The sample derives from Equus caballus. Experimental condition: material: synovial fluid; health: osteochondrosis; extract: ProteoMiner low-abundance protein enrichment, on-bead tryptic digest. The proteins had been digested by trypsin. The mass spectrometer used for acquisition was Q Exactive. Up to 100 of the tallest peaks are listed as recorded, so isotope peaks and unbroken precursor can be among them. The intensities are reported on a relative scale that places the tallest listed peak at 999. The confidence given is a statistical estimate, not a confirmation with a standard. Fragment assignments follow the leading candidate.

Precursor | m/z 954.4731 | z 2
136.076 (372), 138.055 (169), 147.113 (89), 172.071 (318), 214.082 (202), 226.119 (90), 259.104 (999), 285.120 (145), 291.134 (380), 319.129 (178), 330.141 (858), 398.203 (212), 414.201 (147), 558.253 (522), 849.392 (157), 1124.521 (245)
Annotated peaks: 147.113 (y1) | 849.392 (y7) | 1124.521 (y9) | 259.104 (b2) | 330.141 (b3) | 558.253 (b5) | 414.201 (NALD internal)
Suggested sequence: (cam)-SNALDIIFQTDQTEQK
Certainty: 0.40
Alternatives: none of these (0.60)
Precursor neutral mass: 1906.932 Da